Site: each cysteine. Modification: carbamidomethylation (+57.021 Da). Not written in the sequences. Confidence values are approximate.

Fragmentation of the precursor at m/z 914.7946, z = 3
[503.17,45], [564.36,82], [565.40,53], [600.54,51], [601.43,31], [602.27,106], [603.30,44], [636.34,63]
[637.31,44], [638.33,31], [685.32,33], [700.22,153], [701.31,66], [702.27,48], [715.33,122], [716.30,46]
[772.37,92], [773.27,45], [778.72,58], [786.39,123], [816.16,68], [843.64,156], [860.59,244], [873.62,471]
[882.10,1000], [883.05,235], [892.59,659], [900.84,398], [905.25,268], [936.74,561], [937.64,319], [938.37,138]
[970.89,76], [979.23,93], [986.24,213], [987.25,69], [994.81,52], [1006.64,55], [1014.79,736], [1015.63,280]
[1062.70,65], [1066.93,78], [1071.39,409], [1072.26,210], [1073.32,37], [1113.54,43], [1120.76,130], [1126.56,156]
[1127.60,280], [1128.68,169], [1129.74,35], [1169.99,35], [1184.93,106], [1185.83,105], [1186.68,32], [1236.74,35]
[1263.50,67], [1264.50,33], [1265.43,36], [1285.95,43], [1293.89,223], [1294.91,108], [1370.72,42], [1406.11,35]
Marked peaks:
600.54 → y5
786.39 → y6 +W
843.64 → y14 2+
936.74 → y16 2+ +SV
986.24 → y17 2+ +V
1014.79 → y18 2+ +G
1071.39 → y19 2+ +L
1120.76 → y20 2+ +V
1265.43 → y22 2+ +CE
1293.89 → y23 2+ +G
503.17 → b4
602.27 → b5 +V
715.33 → b6 +L
772.37 → b7 +G
979.23 → b18 2+
603.30 → b5 isotope
716.30 → b6 isotope
773.27 → b7 isotope
Assignment: (+43.01)-LGCEVLGVSVDSQFTHLAWINTPR (prob. 80%)

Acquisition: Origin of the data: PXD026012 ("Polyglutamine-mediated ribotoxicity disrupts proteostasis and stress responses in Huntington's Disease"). Organisms in this study: Homo sapiens and Mus musculus. The sample: method: CID, ion trap MS/MS peak list (MaxQuant). For digestion, trypsin was used. Low-resolution MS/MS; allow 0.5 m/z on fragment masses.